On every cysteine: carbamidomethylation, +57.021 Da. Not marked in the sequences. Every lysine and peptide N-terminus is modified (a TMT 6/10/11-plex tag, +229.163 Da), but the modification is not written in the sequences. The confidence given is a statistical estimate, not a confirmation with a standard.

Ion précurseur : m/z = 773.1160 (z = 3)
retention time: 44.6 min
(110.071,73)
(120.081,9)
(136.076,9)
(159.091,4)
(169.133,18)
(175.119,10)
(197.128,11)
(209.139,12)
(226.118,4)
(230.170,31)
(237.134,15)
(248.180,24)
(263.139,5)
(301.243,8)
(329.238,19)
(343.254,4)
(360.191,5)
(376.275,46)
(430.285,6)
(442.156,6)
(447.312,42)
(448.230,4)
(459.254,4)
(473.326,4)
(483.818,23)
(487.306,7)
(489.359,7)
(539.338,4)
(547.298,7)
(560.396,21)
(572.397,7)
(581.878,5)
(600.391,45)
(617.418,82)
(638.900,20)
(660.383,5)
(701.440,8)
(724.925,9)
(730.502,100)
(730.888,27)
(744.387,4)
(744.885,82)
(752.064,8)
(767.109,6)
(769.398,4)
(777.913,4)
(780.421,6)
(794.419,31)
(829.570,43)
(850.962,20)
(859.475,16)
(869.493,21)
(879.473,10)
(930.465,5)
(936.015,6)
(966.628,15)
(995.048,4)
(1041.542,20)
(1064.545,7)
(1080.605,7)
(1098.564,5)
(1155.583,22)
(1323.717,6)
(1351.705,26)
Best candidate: VTGLPGN(+0.98)GDGGPVHVLGIAK - 98%
Monoisotopic mass: 2316.3207 Da
Error: +2.3 ppm
Explained intensity: 83%
Bonds covered: 15 of 19
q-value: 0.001
Precursor neutral mass: 2316.326 Da
Order not fixed by the main ion series: P5-N7, G8-D9, P12-V13
Explained peaks: 110.071 is H immonium, 169.133 is internal-PV-CO, 197.128 is internal-PV, 209.139 is internal-VH-CO, 230.170 is cleaved tag, 237.134 is internal-VH, 301.243 is a1, 329.238 is b1, 376.275 is y1, 430.285 is b2, 442.156 is internal-PGN(+0.98)GD, 447.312 is y2, 483.818 is y7(2+), 487.306 is b3, 560.396 is y3, 572.397 is a4, 581.878 is y9(2+), 600.391 is b4, 617.418 is y4, 638.900 is y11(2+), 724.925 is y13(2+), 730.502 is y5, 744.885 is b14(2+), 767.109 is prec-H2O(3+), 794.419 is b15(2+), 829.570 is y6, 850.962 is b16(2+), 859.475 is y16(2+), 869.493 is b7, 879.473 is b17(2+), 936.015 is b18(2+), 966.628 is y7, 995.048 is y19(2+), 1041.542 is b9, 1098.564 is b10, 1155.583 is b11, 1323.717 is a13, 1351.705 is b13

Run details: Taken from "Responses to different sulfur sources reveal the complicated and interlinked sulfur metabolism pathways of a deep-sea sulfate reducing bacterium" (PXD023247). In terms of species, the sample is from Oceanidesulfovibrio marinus. Sample details: run type: fraction series; strain: CS1; material: cells. Protease: trypsin. For these measurements the instrument was Q Exactive Plus and fragmentation was done by HCD.